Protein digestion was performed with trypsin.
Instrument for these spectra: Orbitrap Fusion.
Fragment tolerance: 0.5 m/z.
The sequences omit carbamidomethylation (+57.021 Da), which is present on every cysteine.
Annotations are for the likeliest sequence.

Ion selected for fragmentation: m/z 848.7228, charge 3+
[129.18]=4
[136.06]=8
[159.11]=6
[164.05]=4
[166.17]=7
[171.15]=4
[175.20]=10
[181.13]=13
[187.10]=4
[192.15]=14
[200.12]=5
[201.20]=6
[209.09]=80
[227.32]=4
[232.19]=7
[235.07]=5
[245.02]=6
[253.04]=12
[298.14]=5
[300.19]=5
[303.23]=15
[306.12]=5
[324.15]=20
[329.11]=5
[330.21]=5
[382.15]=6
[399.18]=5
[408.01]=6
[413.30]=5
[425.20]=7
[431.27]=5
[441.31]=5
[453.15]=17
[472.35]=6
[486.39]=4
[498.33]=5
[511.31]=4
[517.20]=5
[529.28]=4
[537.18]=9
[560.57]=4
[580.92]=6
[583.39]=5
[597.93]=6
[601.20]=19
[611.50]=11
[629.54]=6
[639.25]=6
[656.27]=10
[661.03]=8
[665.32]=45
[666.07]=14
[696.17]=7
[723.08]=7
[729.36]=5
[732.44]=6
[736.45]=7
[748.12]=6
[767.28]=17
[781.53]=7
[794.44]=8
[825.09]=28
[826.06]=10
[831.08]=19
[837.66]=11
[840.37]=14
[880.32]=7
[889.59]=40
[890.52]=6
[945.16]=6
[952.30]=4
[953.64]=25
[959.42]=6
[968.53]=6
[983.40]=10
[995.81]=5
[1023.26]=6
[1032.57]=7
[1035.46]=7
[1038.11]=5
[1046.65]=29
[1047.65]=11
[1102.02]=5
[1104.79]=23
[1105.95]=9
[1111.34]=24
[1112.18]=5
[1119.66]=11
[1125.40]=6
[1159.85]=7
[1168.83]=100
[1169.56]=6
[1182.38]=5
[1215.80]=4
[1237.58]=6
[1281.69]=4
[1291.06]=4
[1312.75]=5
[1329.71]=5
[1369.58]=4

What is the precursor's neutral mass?
Neutral mass: 2543.147 Da; formula: (m/z − 1.00728) × 3.

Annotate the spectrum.
imm(W) (159.11), a2 (181.13), b2 (209.09), y2 (303.23), b3-H2O (306.12), b3 (324.15), b4 (453.15), y4-H2O (511.31), y4 (529.28), b5 (639.25), y10++ (665.32), b6 (767.28), y19+++ (825.09), y13-H2O++ (831.08), y13++ (840.37), y14++ (889.59), y15++ (953.64), y16++ (1046.65), y17++ (1111.34), y18++ (1168.83), y10 (1329.71)

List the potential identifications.
AHDEWQVSFDEWAEREPERK (prob. 99%)